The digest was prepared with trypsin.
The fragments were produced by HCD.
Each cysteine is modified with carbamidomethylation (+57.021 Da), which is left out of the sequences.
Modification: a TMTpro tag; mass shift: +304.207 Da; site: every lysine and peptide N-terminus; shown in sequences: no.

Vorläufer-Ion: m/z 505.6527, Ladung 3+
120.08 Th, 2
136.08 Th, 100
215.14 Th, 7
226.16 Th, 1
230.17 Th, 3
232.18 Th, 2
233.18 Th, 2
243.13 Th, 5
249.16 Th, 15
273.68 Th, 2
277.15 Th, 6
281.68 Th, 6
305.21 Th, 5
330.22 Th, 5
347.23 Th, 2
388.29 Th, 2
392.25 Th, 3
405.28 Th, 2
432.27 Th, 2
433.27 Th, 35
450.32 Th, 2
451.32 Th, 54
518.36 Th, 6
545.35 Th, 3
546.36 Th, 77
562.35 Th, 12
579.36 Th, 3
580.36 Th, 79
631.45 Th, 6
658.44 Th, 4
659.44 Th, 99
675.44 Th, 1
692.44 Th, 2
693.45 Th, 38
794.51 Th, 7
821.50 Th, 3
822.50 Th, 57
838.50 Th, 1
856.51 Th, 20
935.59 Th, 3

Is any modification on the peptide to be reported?
Modifications to report: none.

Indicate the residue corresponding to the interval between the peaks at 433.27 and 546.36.
The match is leucine or isoleucine (L/I): gap 113.09, residue mass 113.08.

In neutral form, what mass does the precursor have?
Subtract 1.00728 from the m/z and multiply the result by 3: 1513.936 Da.

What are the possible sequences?
QLLYLEK
Estimated confidence: 0.99

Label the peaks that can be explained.
136.08 is imm. Y, 215.14 is internal LE-CO, 226.16 is y1++, 243.13 is internal LE, 249.16 is internal LY-CO, 277.15 is internal LY, 281.68 is y2-H2O++, 305.21 is tag ion, 347.23 is y3++, 405.28 is a1, 433.27 is b1, 451.32 is y1, 518.36 is a2, 546.36 is b2, 562.35 is y2-H2O, 580.36 is y2, 631.45 is a3, 659.44 is b3, 675.44 is y3-H2O, 693.45 is y3, 794.51 is a4, 822.50 is b4, 838.50 is y4-H2O, 856.51 is y4, 935.59 is b5

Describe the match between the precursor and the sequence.
Taking 505.6528 as the calculated m/z, the error equals -0.2 ppm.

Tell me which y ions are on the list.
y1, y2, y3 and y4.